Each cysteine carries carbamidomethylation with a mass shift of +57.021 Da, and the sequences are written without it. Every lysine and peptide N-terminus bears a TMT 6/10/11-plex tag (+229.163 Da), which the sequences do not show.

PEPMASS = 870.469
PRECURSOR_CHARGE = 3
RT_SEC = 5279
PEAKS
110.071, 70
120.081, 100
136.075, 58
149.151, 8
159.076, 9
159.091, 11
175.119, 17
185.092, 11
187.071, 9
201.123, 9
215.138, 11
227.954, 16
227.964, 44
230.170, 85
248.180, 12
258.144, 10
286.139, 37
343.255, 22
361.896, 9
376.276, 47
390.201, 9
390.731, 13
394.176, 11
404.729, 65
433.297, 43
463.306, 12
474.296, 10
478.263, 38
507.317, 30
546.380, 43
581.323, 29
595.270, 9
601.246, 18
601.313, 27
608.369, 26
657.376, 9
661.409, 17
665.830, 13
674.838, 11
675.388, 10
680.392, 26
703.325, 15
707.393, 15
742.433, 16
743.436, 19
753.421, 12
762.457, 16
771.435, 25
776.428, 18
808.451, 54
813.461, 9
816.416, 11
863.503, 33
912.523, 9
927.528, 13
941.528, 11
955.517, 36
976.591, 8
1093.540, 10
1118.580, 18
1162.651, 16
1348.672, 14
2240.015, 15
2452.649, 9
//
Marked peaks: 376.276 y1, 433.297 y2, 546.380 y3, 661.409 y4, 762.457 y5, 863.503 y6, 976.591 y7, 1162.651 y9, 581.323 b3, 680.392 b4, 808.451 b5, 404.729 b5++, 955.517 b6, 478.263 b6++, 1118.580 b7, 1348.672 b9, 674.838 b9++, 601.313 b8-H2O++, 665.830 b9-H2O++, 927.528 a6, 159.076 int GE-CO, 187.071 int GE, 215.138 int IT, 286.139 int EVG, 110.071 imm. H, 120.081 imm. F, 136.075 imm. Y, 230.170 cleaved tag
Possible identities:
* HVDVQFYTEVGEITTDLGK (confidence 99%)
Modified residues: only the fixed ones; Elemental formula: C112[13C]8H187N25[15N]2O37; Theoretical neutral mass: 2608.3790 Da; Taxon: Drosophila melanogaster; Neutral mass: 2608.385 Da

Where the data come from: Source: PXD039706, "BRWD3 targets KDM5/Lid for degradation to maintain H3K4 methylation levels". The analysed material came from Drosophila melanogaster. Sample conditions: material: embryos; time: 18-24 h after egg laying; extract: anti-HA immunoprecipitation; mixed conditions: BRWD3-HA IP and Oregon-R control IP, 3 replicates each. Peptides were produced with trypsin as the protease. These are HCD spectra acquired on Orbitrap Fusion.